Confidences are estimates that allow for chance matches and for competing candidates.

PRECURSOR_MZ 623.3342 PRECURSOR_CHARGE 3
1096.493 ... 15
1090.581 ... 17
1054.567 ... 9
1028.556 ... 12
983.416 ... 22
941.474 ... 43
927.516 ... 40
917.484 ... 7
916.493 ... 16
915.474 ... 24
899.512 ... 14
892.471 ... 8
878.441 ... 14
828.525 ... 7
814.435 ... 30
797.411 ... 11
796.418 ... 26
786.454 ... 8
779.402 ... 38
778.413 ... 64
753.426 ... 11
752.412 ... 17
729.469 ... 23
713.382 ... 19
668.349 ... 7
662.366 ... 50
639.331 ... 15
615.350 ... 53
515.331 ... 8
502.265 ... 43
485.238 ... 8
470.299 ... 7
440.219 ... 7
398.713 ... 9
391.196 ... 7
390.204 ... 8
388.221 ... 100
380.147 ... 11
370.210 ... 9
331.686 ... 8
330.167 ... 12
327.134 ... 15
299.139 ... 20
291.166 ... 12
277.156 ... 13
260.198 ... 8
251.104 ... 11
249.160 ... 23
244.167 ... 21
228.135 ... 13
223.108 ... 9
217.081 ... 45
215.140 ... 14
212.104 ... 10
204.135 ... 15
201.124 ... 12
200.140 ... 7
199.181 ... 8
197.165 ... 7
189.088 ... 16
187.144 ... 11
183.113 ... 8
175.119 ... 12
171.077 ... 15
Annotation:
187.14 → internal TL-CO
200.14 → internal LN-CO
204.14 → y2+
212.10 → internal NP
215.14 → internal TL
228.14 → internal LN
249.16 → internal LY-CO
277.16 → internal LY
291.17 → y3+
299.14 → internal YY-CO
327.13 → internal YY
370.21 → y4-H2O+
388.22 → y4+
391.20 → internal YLN
398.71 → b7-H2O++
440.22 → internal LYY
470.30 → b4+
485.24 → y5-NH3+
502.27 → y5+
615.35 → y6+
713.38 → b6+
778.41 → y7+
796.42 → b7-H2O+
797.41 → b7-NH3+
814.44 → b7+
927.52 → b8+
941.47 → y8+
1054.57 → y9+
1090.58 → b9+
First choice: KLLDNETLYYLNPSGK (prob. 99%)
Modified residues: none | Chemical formula: C85H134N20O27 | Precursor mass error: +4.3 ppm | Bonds covered: 10 of 15 | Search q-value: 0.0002 | Measured neutral mass: 1866.981 Da | Termini: one end was not made by the enzyme | Order taken from the database: K1-D4, N5-E6, G15-K16

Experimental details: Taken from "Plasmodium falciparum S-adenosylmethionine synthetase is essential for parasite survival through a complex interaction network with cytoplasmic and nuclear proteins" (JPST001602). Sample conditions: organism: Plasmodium falciparum; strain: NF54; extract: streptavidin pull-down of biotinylated proteins; method: nanoLC-MS/MS Orbitrap Exploris 480 DDA positive mode. Proteins were digested with trypsin. Peptides were fragmented with HCD.